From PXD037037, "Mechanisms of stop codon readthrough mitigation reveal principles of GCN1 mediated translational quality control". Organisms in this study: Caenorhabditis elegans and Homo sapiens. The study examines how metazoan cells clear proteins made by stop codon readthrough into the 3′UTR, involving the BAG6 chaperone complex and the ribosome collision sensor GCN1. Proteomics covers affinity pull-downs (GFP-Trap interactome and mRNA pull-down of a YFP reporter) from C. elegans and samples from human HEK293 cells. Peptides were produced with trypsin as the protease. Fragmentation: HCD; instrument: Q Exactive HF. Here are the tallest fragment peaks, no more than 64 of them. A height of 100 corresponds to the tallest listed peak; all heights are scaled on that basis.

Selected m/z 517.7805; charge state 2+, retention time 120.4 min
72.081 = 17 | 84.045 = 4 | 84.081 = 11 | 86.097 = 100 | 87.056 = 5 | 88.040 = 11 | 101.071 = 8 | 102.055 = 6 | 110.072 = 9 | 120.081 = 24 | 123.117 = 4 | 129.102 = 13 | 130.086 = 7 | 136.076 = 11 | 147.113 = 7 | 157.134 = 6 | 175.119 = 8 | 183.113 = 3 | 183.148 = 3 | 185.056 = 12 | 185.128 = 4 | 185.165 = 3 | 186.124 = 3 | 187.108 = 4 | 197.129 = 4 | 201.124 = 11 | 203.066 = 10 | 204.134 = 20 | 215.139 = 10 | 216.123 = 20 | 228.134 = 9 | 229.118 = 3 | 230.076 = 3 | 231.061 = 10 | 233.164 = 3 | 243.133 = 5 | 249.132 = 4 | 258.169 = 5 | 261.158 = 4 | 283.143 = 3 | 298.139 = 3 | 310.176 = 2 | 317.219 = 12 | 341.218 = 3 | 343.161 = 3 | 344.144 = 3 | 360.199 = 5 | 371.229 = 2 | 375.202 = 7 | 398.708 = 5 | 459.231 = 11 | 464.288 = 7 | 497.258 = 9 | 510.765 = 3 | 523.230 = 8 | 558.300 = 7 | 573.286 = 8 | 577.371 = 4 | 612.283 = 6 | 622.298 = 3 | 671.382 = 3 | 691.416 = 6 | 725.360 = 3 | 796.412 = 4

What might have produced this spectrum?
1. DDLNLFIGK: 0.99

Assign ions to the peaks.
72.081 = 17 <none> | 84.045 = 4 <none> | 84.081 = 11 <immonium K-NH3> | 86.097 = 100 <immonium L/I> | 87.056 = 5 <immonium N> | 88.040 = 11 <a(1)> | 101.071 = 8 <none> | 102.055 = 6 <none> | 110.072 = 9 <none> | 120.081 = 24 <immonium F> | 123.117 = 4 <none> | 129.102 = 13 <y(1)-H2O> | 130.086 = 7 <y(1)-NH3> | 136.076 = 11 <none> | 147.113 = 7 <y(1)> | 157.134 = 6 <none> | 175.119 = 8 <none> | 183.113 = 3 <none> | 183.148 = 3 <none> | 185.056 = 12 <none> | 185.128 = 4 <none> | 185.165 = 3 <none> | 186.124 = 3 <y(2)-H2O> | 187.108 = 4 <y(2)-NH3> | 197.129 = 4 <none> | 201.124 = 11 <internal DL-CO> | 203.066 = 10 <a(2)> | 204.134 = 20 <y(2)> | 215.139 = 10 <none> | 216.123 = 20 <none> | 228.134 = 9 <internal LN> | 229.118 = 3 <internal DL> | 230.076 = 3 <none> | 231.061 = 10 <b(2)> | 233.164 = 3 <internal LF-CO> | 243.133 = 5 <none> | 249.132 = 4 <none> | 258.169 = 5 <none> | 261.158 = 4 <internal LF> | 283.143 = 3 <none> | 298.139 = 3 <none> | 310.176 = 2 <none> | 317.219 = 12 <y(3)> | 341.218 = 3 <internal LNL> | 343.161 = 3 <internal DLN> | 344.144 = 3 <b(3)> | 360.199 = 5 <none> | 371.229 = 2 <none> | 375.202 = 7 <internal NLF> | 398.708 = 5 <none> | 459.231 = 11 <none> | 464.288 = 7 <y(4)> | 497.258 = 9 <none> | 510.765 = 3 <none> | 523.230 = 8 <none> | 558.300 = 7 <none> | 573.286 = 8 <none> | 577.371 = 4 <y(5)> | 612.283 = 6 <none> | 622.298 = 3 <none> | 671.382 = 3 <none> | 691.416 = 6 <y(6)> | 725.360 = 3 <none> | 796.412 = 4 <none>